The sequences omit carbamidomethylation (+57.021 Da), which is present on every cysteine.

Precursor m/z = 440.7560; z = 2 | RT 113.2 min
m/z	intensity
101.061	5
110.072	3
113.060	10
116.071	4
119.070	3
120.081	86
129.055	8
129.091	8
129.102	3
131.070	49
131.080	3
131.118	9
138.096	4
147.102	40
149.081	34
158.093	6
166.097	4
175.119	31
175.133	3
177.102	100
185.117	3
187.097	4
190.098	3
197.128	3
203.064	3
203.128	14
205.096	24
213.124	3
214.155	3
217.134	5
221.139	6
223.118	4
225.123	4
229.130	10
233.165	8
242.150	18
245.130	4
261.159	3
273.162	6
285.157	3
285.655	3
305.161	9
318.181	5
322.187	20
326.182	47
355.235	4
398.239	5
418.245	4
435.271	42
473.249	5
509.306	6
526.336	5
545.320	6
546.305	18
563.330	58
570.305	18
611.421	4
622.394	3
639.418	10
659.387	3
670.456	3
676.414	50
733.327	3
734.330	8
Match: GFLQLFR 99%
Molecular formula: C43H65N11O9; Matched intensity: 57%; Bond coverage: 5 of 6; Source protein: Uncharacterized protein (CHLRE_06g308000v5, A0A2K3DRH4); Protein positions: 313-319; Measured neutral mass: 879.497 Da; Order not shown by the fragments: G1-F2
Fragment matches:
101.061	5	none
110.072	3	none
113.060	10	none
116.071	4	none
119.070	3	none
120.081	86	imm F
129.055	8	none
129.091	8	none
129.102	3	none
131.070	49	none
131.080	3	none
131.118	9	none
138.096	4	none
147.102	40	none
149.081	34	none
158.093	6	y1-NH3
166.097	4	none
175.119	31	y1
175.133	3	none
177.102	100	a2
185.117	3	none
187.097	4	none
190.098	3	none
197.128	3	none
203.064	3	none
203.128	14	none
205.096	24	b2
213.124	3	none
214.155	3	int(LQ-CO)
217.134	5	none
221.139	6	none
223.118	4	none
225.123	4	none
229.130	10	none
233.165	8	int(FL-CO)
242.150	18	int(LQ)
245.130	4	none
261.159	3	int(FL)
273.162	6	none
285.157	3	none
285.655	3	none
305.161	9	y2-NH3
318.181	5	b3
322.187	20	y2
326.182	47	none
355.235	4	int(LQL)
398.239	5	none
418.245	4	y3-NH3
435.271	42	y3
473.249	5	none
509.306	6	none
526.336	5	none
545.320	6	y4-H2O
546.305	18	y4-NH3
563.330	58	y4
570.305	18	none
611.421	4	none
622.394	3	none
639.418	10	none
659.387	3	y5-NH3
670.456	3	none
676.414	50	y5
733.327	3	none
734.330	8	none

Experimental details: The sample analysed here came from Chlamydomonas reinhardtii. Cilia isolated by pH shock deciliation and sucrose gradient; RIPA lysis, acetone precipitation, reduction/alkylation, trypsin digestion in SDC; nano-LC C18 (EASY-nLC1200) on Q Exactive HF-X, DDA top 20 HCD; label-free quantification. Sample details: strain: 21gr (CC-1690, mt+); genotype: wild type; material: cilia. The digest was prepared with trypsin. The technique used to fragment the peptides was HCD.